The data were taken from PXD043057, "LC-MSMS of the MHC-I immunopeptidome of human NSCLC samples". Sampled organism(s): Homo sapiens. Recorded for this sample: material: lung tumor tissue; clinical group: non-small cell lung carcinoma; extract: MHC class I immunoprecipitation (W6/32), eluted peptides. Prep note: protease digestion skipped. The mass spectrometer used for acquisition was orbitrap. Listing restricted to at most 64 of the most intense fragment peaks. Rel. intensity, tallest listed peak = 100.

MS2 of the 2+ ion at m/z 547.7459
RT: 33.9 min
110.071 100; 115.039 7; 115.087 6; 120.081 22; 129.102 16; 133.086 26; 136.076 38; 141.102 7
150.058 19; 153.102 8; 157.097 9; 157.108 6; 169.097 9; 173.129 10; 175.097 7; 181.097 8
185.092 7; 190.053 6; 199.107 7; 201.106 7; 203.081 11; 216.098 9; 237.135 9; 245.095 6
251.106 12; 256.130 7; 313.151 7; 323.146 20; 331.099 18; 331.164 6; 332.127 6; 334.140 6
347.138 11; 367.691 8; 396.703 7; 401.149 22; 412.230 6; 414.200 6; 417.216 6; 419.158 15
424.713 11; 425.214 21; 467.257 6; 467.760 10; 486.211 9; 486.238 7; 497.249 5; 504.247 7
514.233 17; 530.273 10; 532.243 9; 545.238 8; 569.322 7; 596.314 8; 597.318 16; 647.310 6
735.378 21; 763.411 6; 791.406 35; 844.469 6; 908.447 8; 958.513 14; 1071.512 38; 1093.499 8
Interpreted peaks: 401.149 is b(4)-H2O+, 150.058 is y(1)+, 514.233 is b(5)-H2O+, 419.158 is b(4)+, 251.106 is y(2)+, 347.138 is y(3)-H2O+, 532.243 is b(5)+, 157.097 is a(2)+, 545.238 is y(5)-H2O+, 185.092 is b(2)+, 504.247 is a(5)+, 332.127 is b(3)+
Sequence: SPM[+15.9949]SIPTNTM 99%
Formula: C44H75N11O17S2
Precursor mass error: -1.0 ppm
Share of listed intensity explained: 17%
Backbone bonds with an ion: 6 of 9
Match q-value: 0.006
Protein match: Histone-arginine methyltransferase CARM1 (CARM1, Q86X55)
Location: 595-604